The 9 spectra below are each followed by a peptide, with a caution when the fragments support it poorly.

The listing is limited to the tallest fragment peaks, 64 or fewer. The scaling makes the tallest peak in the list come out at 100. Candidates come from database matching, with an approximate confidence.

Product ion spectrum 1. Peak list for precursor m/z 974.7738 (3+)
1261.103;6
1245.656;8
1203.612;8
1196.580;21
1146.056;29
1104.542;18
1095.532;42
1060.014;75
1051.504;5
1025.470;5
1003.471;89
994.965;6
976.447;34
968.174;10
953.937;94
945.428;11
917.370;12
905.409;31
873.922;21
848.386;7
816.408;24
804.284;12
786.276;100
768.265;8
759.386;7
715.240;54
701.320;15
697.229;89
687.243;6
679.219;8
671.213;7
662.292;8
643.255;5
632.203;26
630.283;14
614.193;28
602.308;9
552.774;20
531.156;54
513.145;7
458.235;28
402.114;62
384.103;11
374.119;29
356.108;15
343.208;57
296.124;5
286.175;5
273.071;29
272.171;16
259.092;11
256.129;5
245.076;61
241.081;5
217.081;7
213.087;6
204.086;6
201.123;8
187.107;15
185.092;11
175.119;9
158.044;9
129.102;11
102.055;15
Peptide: (ac)-DDEETTALVC(cam)DNGSGLVKAGFAGDDAPR (confidence 0.99)
Chemical formula: C120H188N34O49S
Calculated mass: 2921.2985 Da
Protein: Actin, alpha cardiac muscle 1 (ACTC1, P68032)
Protein's organism: Homo sapiens
Assigned peaks:
* 175.119 = y1
* 272.171 = y2
* 343.208 = y3
* 458.235 = y4
* 630.283 = y6
* 701.320 = y7
* 848.386 = y8
* 905.409 = y9
* 976.447 = y10
* 1104.542 = y11
* 552.774 = y11^2
* 1203.612 = y12
* 602.308 = y12^2
* 759.386 = y16^2
* 816.408 = y17^2
* 873.922 = y18^2
* 953.937 = y19^2
* 1003.471 = y20^2
* 1060.014 = y21^2
* 1095.532 = y22^2
* 1146.056 = y23^2
* 1196.580 = y24^2
* 1261.103 = y25^2
* 158.044 = b1
* 273.071 = b2
* 402.114 = b3
* 531.156 = b4
* 632.203 = b5
* 804.284 = b7
* 917.370 = b8
* 945.428 = y19-NH3^2
* 994.965 = y20-NH3^2
* 1051.504 = y21-NH3^2
* 384.103 = b3-H2O
* 513.145 = b4-H2O
* 614.193 = b5-H2O
* 715.240 = b6-H2O
* 786.276 = b7-H2O
* 245.076 = a2
* 374.119 = a3
* 241.081 = int EE-H2O
* 259.092 = int EE
* 286.175 = int TAL
* 102.055 = imm. E

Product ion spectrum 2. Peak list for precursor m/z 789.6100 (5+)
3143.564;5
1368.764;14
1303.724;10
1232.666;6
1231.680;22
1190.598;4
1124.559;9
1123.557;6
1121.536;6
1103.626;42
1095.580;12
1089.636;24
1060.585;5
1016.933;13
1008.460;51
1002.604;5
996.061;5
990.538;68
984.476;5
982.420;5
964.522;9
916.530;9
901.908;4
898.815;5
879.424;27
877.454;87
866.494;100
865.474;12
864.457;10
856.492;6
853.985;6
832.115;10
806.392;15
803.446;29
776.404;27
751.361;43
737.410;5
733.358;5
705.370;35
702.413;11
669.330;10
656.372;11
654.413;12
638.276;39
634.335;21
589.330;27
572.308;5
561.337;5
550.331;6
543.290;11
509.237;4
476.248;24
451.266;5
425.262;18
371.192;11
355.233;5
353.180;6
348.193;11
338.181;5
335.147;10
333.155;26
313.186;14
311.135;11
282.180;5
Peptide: VEMSEDAYTVLTRIGLETSLRYAIQLITAASLVC(cam)R with an M+1 precursor (confidence 0.45); else VEMSEDAYTVLTRIGLETSLRYAIQ(deam)LITAASLVC(cam)R (confidence 0.15)
Deamidation and a 13C precursor both add about 1 Da.
Assigned peaks for the first candidate:
* 335.147 = y2
* 634.335 = y5
* 705.370 = y6
* 776.404 = y7
* 877.454 = y8
* 990.538 = y9
* 1103.626 = y10
* 1231.680 = y11
* 313.186 = int AIQ
* 348.193 = int YAI
* 355.233 = int IQL
* 476.248 = int YAIQ

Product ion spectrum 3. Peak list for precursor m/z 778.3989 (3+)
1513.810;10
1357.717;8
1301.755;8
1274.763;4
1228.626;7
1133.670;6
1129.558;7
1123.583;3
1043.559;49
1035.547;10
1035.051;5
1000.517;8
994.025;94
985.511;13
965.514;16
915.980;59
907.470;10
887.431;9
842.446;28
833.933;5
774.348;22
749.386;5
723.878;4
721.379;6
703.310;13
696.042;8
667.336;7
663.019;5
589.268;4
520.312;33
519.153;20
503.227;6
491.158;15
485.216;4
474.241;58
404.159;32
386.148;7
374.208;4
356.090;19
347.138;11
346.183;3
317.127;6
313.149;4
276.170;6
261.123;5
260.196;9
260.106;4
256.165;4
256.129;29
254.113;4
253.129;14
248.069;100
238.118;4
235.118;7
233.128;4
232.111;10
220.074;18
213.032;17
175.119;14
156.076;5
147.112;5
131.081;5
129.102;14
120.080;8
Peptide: SC(cam)VGVFKNGRVEIIANDQGNR (confidence 0.99)
Chemical formula: C97H161N33O32S
Calculated mass: 2332.1706 Da
Protein: Endoplasmic reticulum chaperone BiP (HSPA5, P11021)
Protein's organism: Homo sapiens
Assigned peaks:
* 175.119 = y1
* 346.183 = y3
* 474.241 = y4
* 589.268 = y5
* 703.310 = y6
* 774.348 = y7
* 887.431 = y8
* 1000.517 = y9
* 1129.558 = y10
* 1228.626 = y11
* 721.379 = y13^2
* 842.446 = y15^2
* 915.980 = y16^2
* 965.514 = y17^2
* 994.025 = y18^2
* 663.019 = y18^3
* 1043.559 = y19^2
* 696.042 = y19^3
* 1123.583 = y20^2
* 749.386 = y20^3
* 248.069 = b2
* 347.138 = b3
* 404.159 = b4
* 503.227 = b5
* 667.336 = b12^2
* 723.878 = b13^2
* 833.933 = y15-NH3^2
* 907.470 = y16-NH3^2
* 1035.051 = y19-NH3^2
* 386.148 = b4-H2O
* 485.216 = b5-H2O
* 220.074 = a2
* 232.111 = int C(cam)V-CO
* 256.165 = int VGV
* 260.106 = int C(cam)V
* 276.170 = int FK
* 317.127 = int C(cam)VG
* 120.080 = imm. F
* 1035.547 = y19-NH3^2 13C

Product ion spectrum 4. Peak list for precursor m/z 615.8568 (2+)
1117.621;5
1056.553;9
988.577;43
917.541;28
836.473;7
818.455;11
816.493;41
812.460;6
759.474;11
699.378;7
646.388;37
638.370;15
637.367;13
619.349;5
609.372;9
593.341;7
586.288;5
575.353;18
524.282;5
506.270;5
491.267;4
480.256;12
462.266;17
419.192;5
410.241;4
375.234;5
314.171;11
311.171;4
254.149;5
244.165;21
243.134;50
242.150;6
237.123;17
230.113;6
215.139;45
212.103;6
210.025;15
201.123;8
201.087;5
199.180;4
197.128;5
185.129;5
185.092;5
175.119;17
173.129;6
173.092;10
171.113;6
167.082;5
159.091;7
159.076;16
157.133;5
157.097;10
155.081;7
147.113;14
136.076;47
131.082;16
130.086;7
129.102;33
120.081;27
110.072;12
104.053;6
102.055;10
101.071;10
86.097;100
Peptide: LEATGLALSSLR (confidence 0.99)
Chemical formula: C53H95N15O18
Calculated mass: 1229.6980 Da
Protein: Monocyte differentiation antigen CD14 (CD14, P08571)
Protein's organism: Homo sapiens
Assigned peaks:
* 175.119 = y1
* 375.234 = y3
* 462.266 = y4
* 575.353 = y5
* 646.388 = y6
* 759.474 = y7
* 816.493 = y8
* 917.541 = y9
* 988.577 = y10
* 1117.621 = y11
* 243.134 = b2
* 314.171 = b3
* 215.139 = a2
* 131.082 = int TG-CO
* 155.081 = int AT-H2O
* 157.133 = int LA-CO
* 159.076 = int TG
* 171.113 = int GL
* 173.092 = int AT
* 173.129 = int LS-CO
* 185.129 = int LA
* 201.087 = int EA
* 201.123 = int LS
* 212.103 = int ATG-H2O
* 230.113 = int ATG
* 242.150 = int GLA
* 86.097 = imm. L/I
* 102.055 = imm. E

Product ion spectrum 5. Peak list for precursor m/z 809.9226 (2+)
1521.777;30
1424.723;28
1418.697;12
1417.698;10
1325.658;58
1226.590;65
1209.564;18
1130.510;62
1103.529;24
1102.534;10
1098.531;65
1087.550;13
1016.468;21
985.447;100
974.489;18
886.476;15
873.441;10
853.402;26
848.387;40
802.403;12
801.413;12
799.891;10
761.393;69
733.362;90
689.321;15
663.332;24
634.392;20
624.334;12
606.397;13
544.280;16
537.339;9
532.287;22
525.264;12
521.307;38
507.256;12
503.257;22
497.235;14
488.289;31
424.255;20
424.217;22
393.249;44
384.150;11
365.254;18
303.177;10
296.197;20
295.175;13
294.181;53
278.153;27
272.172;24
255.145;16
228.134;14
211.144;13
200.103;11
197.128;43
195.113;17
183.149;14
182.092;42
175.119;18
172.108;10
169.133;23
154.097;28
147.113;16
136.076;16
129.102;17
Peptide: PPVVQLHDSNPYPR (confidence 0.99)
Chemical formula: C73H111N21O21
Calculated mass: 1617.8263 Da
Protein: Collagen alpha-1(XVIII) chain (COL18A1, P39060)
Protein's organism: Homo sapiens
Assigned peaks:
* 175.119 = y1
* 272.172 = y2
* 532.287 = y4
* 733.362 = y6
* 848.387 = y7
* 985.447 = y8
* 1098.531 = y9
* 1226.590 = y10
* 1325.658 = y11
* 663.332 = y11^2
* 1424.723 = y12
* 1521.777 = y13
* 761.393 = y13^2
* 195.113 = b2
* 294.181 = b3
* 393.249 = b4
* 521.307 = b5
* 634.392 = b6
* 886.476 = b8
* 1087.550 = b10
* 544.280 = b10^2
* 255.145 = y2-NH3
* 1209.564 = y10-NH3
* 365.254 = a4
* 606.397 = a6
* 801.413 = p-NH3^2
* 169.133 = int PV-CO
* 197.128 = int PV
* 228.134 = int VQ
* 296.197 = int PVV
* 424.255 = int PVVQ
* 537.339 = int PVVQL
* 136.076 = imm. Y

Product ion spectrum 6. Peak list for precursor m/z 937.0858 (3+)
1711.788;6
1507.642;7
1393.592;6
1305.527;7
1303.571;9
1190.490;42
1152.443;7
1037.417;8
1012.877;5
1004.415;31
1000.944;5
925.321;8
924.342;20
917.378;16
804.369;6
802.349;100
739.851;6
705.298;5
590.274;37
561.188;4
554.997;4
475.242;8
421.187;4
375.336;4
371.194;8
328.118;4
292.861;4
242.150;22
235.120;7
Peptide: LQEVPHEGPMC(cam)DLLWSDPDDRGGW (confidence 0.90)
Chemical formula: C122H177N33O40S2
Calculated mass: 2808.2272 Da
Assigned peaks:
* 475.242 = y4
* 590.274 = y5
* 705.298 = y6
* 802.349 = y7
* 917.378 = y8
* 1004.415 = y9
* 1190.490 = y10
* 1303.571 = y11
* 242.150 = b2
* 371.194 = b3
* 1393.592 = b12
* 235.120 = int PH
* 421.187 = int PHEG

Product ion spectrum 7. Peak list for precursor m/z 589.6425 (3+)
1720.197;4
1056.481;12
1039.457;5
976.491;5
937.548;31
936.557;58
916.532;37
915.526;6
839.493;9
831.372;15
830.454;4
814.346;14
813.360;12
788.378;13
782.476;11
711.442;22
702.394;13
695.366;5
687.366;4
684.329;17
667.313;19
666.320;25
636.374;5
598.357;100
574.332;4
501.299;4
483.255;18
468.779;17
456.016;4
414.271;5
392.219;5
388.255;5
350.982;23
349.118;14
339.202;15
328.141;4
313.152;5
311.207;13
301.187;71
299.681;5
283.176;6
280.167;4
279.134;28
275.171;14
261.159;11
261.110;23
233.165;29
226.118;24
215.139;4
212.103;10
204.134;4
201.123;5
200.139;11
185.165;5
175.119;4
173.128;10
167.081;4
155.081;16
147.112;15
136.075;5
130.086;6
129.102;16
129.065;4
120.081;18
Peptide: PNTGLSGGM(ox)PGALPSLPGK (confidence 0.99)
Chemical formula: C76H127N21O25S
Calculated mass: 1765.9033 Da
Protein: Mitochondrial import receptor subunit TOM22 homolog (TOMM22, Q9NS69)
Protein's organism: Homo sapiens
Assigned peaks:
* 147.112 = y1
* 204.134 = y2
* 301.187 = y3
* 414.271 = y4
* 501.299 = y5
* 598.357 = y6
* 299.681 = y6^2
* 711.442 = y7
* 782.476 = y8
* 839.493 = y9
* 936.557 = y10
* 468.779 = y10^2
* 212.103 = b2
* 313.152 = b3
* 483.255 = b5
* 684.329 = b8
* 831.372 = b9
* 1056.481 = b12
* 129.102 = y1-H2O
* 130.086 = y1-NH3
* 283.176 = y3-H2O
* 666.320 = b8-H2O
* 667.313 = b8-NH3
* 813.360 = b9-H2O
* 814.346 = b9-NH3
* 1039.457 = b12-NH3
* 129.065 = int GA
* 155.081 = int PG
* 173.128 = int LS-CO
* 201.123 = int LS
* 226.118 = int PGA
* 339.202 = int PGAL
* 349.118 = int SGGM(ox)

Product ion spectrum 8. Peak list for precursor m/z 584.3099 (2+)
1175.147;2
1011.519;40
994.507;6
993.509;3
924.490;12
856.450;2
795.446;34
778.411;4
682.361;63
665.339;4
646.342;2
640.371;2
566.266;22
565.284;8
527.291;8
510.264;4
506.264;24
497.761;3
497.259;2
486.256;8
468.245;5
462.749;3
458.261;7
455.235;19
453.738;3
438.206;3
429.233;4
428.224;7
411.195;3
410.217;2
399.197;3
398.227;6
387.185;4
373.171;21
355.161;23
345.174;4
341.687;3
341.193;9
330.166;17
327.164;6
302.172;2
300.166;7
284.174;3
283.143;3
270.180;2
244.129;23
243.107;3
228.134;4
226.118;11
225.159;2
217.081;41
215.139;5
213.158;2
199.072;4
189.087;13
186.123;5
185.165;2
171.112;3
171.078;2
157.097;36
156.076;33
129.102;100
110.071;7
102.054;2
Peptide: GVSEIVQNGKH (confidence 0.99)
Chemical formula: C49H82N16O17
Calculated mass: 1166.6044 Da
Protein: Fatty acid-binding protein, liver (FABP1, P07148)
Protein's organism: Homo sapiens
Assigned peaks:
* 156.076 = y1
* 284.174 = y2
* 341.193 = y3
* 455.235 = y4
* 682.361 = y6
* 341.687 = y6^2
* 795.446 = y7
* 398.227 = y7^2
* 924.490 = y8
* 462.749 = y8^2
* 1011.519 = y9
* 506.264 = y9^2
* 157.097 = b2
* 244.129 = b3
* 373.171 = b4
* 486.256 = b5
* 438.206 = y4-NH3
* 566.266 = y5-NH3
* 665.339 = y6-NH3
* 993.509 = y9-H2O
* 497.259 = y9-H2O^2
* 226.118 = b3-H2O
* 355.161 = b4-H2O
* 468.245 = b5-H2O
* 129.102 = a2
* 345.174 = a4
* 458.261 = a5
* 185.165 = int IV-CO
* 186.123 = int GK
* 189.087 = int SE-CO
* 199.072 = int SE-H2O
* 213.158 = int IV
* 217.081 = int SE
* 228.134 = int VQ
* 243.107 = int QN
* 300.166 = int NGK
* 330.166 = int SEI
* 399.197 = int VQNG
* 428.224 = int QNGK
* 429.233 = int VSEI
* 102.054 = imm. E
* 110.071 = imm. H
* 497.761 = y9-H2O^2 13C

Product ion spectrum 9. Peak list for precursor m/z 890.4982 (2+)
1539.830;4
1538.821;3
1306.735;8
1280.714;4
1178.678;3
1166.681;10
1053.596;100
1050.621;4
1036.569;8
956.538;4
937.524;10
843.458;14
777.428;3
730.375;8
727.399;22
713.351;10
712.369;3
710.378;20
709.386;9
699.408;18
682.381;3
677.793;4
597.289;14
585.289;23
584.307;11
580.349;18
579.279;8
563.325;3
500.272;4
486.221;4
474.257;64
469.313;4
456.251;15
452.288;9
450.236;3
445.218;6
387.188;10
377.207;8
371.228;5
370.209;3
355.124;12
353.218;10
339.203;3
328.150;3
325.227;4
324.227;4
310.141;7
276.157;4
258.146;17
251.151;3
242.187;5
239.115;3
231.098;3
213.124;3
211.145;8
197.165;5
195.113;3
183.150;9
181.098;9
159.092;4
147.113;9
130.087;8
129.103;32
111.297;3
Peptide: KLEENLPILQQPTEK (confidence 0.99)
Chemical formula: C79H134N20O26
Calculated mass: 1778.9778 Da
Protein: Perilipin-3 (PLIN3, O60664)
Protein's organism: Homo sapiens
Assigned peaks:
* 147.113 = y1
* 276.157 = y2
* 377.207 = y3
* 474.257 = y4
* 730.375 = y6
* 843.458 = y7
* 956.538 = y8
* 1053.596 = y9
* 1166.681 = y10
* 1280.714 = y11
* 1538.821 = y13
* 242.187 = b2
* 371.228 = b3
* 500.272 = b4
* 727.399 = b6
* 1050.621 = b9
* 1178.678 = b10
* 1306.735 = b11
* 129.103 = y1-H2O
* 130.087 = y1-NH3
* 258.146 = y2-H2O
* 456.251 = y4-H2O
* 584.307 = y5-H2O
* 585.289 = y5-NH3
* 712.369 = y6-H2O
* 713.351 = y6-NH3
* 1036.569 = y9-NH3
* 353.218 = b3-H2O
* 597.289 = b5-NH3
* 709.386 = b6-H2O
* 710.378 = b6-NH3
* 699.408 = a6
* 183.150 = int LP-CO
* 211.145 = int LP
* 231.098 = int TE
* 310.141 = int PTE-H2O
* 324.227 = int LPI
* 328.150 = int PTE
* 370.209 = int LQQ
* 452.288 = int PILQ
* 486.221 = int LEEN
* 580.349 = int PILQQ
* 1539.830 = y13 13C

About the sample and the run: organism=Homo sapiens. The fragmentation method was HCD.